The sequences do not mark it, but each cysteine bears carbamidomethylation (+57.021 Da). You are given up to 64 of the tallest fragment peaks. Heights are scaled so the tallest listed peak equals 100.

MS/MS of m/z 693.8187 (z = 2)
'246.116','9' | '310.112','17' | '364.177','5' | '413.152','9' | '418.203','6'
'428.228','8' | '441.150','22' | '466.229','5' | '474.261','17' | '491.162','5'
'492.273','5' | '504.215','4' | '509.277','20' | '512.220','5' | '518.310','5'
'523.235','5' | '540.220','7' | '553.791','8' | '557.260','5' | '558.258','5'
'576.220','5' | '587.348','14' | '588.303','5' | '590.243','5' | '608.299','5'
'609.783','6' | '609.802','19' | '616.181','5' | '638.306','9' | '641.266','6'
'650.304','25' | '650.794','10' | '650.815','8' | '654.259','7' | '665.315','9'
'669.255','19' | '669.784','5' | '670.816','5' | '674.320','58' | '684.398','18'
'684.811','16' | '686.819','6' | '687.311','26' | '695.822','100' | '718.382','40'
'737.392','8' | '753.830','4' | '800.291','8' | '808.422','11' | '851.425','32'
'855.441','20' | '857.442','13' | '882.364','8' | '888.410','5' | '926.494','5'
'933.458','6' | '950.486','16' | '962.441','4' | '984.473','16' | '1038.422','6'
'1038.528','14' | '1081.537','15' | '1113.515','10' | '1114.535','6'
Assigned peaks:
m/z 718.38: y6
m/z 650.30: y10(2+)
m/z 855.44: y7
m/z 669.26: b5
m/z 474.26: y4
m/z 984.47: y8
m/z 684.81: prec-18(2+)
m/z 587.35: y5
m/z 1113.52: y9
m/z 246.12: a2
m/z 800.29: b6
m/z 428.23: y7(2+)
m/z 557.26: y9(2+)
Leading candidate: SWEEHMIEIGR (confidence 0.99)
Modified residues: none; Theoretical neutral mass: 1385.6398 Da; Precursor mass error: -12.2 ppm; Matched intensity: 26%; Residues the ladder does not order: E8-R11

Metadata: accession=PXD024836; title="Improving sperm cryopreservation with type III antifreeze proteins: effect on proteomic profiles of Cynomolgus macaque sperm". Experimental condition: organism: Macaca fascicularis; material: sperm. Proteins were digested with trypsin. The instrument used was timsTOF Pro.